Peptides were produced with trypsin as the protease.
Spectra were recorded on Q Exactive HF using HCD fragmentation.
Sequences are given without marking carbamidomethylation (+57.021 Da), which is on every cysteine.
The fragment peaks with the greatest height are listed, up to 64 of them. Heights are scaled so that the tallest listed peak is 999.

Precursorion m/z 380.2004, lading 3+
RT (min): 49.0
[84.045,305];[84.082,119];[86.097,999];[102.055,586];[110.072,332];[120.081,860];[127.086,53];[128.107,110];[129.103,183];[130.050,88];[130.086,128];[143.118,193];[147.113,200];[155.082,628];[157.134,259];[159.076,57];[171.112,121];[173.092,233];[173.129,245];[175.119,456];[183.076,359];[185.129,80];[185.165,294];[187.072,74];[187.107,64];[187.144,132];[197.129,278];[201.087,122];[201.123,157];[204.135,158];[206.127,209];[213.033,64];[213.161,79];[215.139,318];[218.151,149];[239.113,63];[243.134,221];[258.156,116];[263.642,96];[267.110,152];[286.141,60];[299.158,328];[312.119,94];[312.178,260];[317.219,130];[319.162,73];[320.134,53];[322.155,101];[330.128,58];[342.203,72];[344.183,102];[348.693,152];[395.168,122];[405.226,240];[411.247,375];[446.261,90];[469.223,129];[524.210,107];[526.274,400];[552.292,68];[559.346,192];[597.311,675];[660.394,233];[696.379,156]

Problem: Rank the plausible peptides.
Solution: EAELVADVHR
Probability correct: 99%
Close rivals: none

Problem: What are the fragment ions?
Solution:
86.097: Imm-L/I
597.311: y5+
102.055: a1+
175.119: y1+
526.274: y4+
411.247: y3+
183.076: b2-H2O+
110.072: Imm-H
299.158: y5++
215.139: internal EL-CO
84.045: Imm-E-H2O
185.165: internal LV-CO
312.178: y2+
173.092: a2+
243.134: internal EL
206.127: y3++
143.118: internal VA-CO
696.379: y6+
348.693: y6++
201.087: b2+
171.112: internal VA
263.642: y4++
312.119: b3-H2O+
213.161: internal LV
187.072: internal AD
342.203: internal ELV
286.141: internal VAD
330.128: b3+
159.076: internal AD-CO